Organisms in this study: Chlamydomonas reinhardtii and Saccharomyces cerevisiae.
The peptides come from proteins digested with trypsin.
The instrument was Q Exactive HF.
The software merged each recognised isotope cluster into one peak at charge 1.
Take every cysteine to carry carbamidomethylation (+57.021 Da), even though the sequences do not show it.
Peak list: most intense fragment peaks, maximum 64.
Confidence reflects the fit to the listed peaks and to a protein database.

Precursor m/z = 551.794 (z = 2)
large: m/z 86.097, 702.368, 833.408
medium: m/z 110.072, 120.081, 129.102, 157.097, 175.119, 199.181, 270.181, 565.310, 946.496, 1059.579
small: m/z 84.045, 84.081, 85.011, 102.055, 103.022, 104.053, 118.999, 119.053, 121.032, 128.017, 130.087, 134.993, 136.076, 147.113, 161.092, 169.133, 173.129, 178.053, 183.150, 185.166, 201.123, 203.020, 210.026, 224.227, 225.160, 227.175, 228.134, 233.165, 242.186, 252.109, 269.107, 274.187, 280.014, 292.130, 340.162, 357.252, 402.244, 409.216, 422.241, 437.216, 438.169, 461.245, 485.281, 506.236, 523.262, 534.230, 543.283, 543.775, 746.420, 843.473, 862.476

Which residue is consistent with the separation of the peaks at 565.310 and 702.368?
The gap comes to 137.058. The residue that fits is histidine (H), residue mass 137.059.

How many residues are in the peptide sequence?
It has 8 residues.

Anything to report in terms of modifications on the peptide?
Yes. To be listed: carbamylation on the N-terminus.

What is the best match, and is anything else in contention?
(+43.01)-LLMHYQVR [probable]

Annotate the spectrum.
imm(Q-NH3)	84.045
imm(L/I)	86.097
imm(M)	104.053
imm(H)	110.072
a1	129.102
imm(Y)	136.076
b1	157.097
y1	175.119
internal-QV	228.134
a2	242.186
internal-MH	269.107
b2	270.181
y2	274.187
internal-YQ	292.130
y3	402.244
precursor-NH3++	543.283
y4	565.310
y5	702.368
y6	833.408
y7	946.496